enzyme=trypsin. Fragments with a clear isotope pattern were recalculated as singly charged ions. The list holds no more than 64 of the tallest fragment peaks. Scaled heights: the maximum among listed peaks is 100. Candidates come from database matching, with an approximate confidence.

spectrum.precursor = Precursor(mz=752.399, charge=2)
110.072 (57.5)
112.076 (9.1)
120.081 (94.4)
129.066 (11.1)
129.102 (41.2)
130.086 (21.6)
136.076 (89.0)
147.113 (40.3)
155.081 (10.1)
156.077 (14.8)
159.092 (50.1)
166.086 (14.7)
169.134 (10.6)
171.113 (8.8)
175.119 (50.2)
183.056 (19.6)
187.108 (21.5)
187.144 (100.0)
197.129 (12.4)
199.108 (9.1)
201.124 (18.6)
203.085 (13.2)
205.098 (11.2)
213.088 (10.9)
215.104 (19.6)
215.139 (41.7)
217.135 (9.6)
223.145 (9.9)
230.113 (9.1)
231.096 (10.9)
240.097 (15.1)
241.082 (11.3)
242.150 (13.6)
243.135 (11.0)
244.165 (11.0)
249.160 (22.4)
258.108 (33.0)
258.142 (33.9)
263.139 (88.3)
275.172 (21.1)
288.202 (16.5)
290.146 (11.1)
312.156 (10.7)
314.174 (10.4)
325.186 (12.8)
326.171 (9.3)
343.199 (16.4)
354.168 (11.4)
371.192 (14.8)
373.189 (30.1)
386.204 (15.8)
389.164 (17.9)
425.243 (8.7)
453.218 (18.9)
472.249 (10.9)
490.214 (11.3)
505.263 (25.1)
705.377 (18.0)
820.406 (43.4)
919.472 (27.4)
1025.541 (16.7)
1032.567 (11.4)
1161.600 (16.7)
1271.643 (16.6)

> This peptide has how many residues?
Number of residues: 13.

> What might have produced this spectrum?
TLQELVDSLTEQK - confident

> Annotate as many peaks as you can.
y(1)-H2O 129.102
y(1)-NH3 130.086
y(1) 147.113
a(2) 187.144
b(2)-H2O 197.129
b(2) 215.139
y(2)-NH3 258.142
y(2) 275.172
b(3)-H2O 325.186
b(3)-NH3 326.171
b(3) 343.199
int(LQE) 371.192
y(3)-H2O 386.204
y(4) 505.263
y(6) 705.377
y(7) 820.406
y(8) 919.472
y(9) 1032.567
y(10) 1161.600
y(11)-H2O 1271.643

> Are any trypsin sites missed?
None were missed.

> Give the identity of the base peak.
m/z 187.144, ion a(2), the first 2 residues (TL), charge 1+, minus CO.